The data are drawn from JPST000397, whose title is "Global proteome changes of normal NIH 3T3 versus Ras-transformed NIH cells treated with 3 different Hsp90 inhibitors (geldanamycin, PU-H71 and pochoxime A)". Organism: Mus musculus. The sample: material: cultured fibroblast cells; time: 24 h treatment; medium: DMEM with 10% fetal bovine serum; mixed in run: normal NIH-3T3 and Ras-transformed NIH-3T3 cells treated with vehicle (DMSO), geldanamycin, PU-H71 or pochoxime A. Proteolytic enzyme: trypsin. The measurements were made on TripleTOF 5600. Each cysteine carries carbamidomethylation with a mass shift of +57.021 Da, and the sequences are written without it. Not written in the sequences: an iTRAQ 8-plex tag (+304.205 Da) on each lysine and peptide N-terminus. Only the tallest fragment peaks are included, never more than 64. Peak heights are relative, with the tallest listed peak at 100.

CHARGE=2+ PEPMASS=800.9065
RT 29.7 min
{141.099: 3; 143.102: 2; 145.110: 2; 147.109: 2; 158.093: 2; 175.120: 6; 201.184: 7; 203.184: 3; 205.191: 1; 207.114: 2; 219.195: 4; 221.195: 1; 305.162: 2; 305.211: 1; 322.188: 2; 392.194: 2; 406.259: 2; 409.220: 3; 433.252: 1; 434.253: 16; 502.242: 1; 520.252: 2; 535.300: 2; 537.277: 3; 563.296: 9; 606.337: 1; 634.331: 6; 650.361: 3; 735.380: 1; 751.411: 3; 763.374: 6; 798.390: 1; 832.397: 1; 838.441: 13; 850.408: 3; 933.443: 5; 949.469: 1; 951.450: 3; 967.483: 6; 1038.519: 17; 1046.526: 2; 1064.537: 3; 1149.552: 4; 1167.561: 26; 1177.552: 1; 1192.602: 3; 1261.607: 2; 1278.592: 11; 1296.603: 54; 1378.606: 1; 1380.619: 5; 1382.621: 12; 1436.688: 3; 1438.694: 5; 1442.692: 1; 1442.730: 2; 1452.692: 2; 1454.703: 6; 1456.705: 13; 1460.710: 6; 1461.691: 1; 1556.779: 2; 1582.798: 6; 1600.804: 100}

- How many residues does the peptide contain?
  A total of 11 residues.

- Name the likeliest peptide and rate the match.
  1. EEAESTLQSFR	0.99

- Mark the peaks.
  y1-NH3 at 158.093, y1 at 175.120, y2-NH3 at 305.162, cleaved tag at 305.211, y2 at 322.188, y3-NH3 at 392.194, a1 at 406.259, y3 at 409.220, b1 at 434.253, y4-NH3 at 520.252, a2 at 535.300, y4 at 537.277, b2 at 563.296, a3 at 606.337, b3 at 634.331, y5 at 650.361, a4 at 735.380, y6 at 751.411, b4 at 763.374, b5-H2O at 832.397, y7 at 838.441, b5 at 850.408, b6-H2O at 933.443, y8-H2O at 949.469, b6 at 951.450, y8 at 967.483, y9 at 1038.519, b7-H2O at 1046.526, b7 at 1064.537, y10-H2O at 1149.552, y10 at 1167.561, b8 at 1192.602, b9-H2O at 1261.607, p at 1600.804

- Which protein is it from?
  Vimentin (Vim, P20152), residues 197 to 207.

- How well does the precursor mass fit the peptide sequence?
  The theoretical value, m/z 800.9096, yields a relative error of -3.9 ppm.

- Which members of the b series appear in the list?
  b1, b2, b3, b4, b5, b6, b7 and b8.

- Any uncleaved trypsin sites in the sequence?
  None were missed.